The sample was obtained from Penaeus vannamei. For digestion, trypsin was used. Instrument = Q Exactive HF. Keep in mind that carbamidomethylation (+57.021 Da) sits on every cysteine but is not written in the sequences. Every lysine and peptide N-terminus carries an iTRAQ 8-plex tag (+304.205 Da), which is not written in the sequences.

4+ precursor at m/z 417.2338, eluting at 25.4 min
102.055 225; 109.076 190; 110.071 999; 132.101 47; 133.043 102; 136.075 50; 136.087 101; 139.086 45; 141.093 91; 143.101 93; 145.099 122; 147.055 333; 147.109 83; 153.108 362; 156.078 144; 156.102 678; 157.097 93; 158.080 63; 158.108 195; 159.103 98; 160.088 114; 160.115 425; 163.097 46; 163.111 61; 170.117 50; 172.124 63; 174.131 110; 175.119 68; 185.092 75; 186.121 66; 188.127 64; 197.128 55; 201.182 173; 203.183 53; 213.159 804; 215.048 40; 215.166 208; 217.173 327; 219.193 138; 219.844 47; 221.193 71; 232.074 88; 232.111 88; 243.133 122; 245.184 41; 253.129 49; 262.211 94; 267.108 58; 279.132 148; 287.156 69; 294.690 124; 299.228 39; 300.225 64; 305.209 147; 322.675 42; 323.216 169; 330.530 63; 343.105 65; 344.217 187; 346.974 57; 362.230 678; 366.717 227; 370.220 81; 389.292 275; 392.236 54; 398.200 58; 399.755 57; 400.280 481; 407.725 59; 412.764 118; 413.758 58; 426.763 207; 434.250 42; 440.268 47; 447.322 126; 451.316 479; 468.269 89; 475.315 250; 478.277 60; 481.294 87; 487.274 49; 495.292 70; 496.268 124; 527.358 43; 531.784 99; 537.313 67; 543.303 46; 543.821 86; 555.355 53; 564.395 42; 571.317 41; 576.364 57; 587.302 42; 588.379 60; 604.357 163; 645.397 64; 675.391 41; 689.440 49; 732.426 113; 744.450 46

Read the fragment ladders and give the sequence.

The precursor is at m/z 417.2338, its charge is 4+, and its neutral mass is 1664.906 Da.

From a start of water plus a proton (19.018), the y ions read from the C-terminal end:
y1 451.316: +432.298 = K(+304.21)
y2 588.379: +137.063 = H
y3 645.397: +57.018 = G
y4 732.426: +87.029 = S
Taking the last y ion from MH+ leaves 933.49 = unidentified residues

b-ion ladder, read starting at the N-terminus, from a single proton (1.007):
b1 362.230: +361.223 = G with the terminal +304.21
b2 475.315: +113.085 = L/I
b3 604.357: +129.042 = E
b4 675.391: +71.034 = A

Joining the ladders at b 675.391 and y 732.426: 259.10 = a gap that fits C(+57.02) + V, or M + Q (order open)

Putting the steps together: GLEA[259.10]SGHK. This is not a full sequence. Mass does not tell L from I, so L stands for either.

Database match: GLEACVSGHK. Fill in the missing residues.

C(+57.02)V weighs 259.099, for the gap of 259.10.
The whole peptide comes to 1664.913 Da, against 1664.906 measured.

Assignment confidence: secure
Assigned peaks: 102.055 imm(E), 110.071 imm(H), 133.043 imm(C(cam)), 294.690 y(2)++, 305.209 tag ion, 362.230 b(1), 366.717 y(4)++, 447.322 a(2), 451.316 y(1), 475.315 b(2), 496.268 y(6)++, 531.784 y(7)++, 576.364 a(3), 587.302 y(8)-H2O++, 588.379 y(2), 604.357 b(3), 645.397 y(3), 675.391 b(4), 732.426 y(4)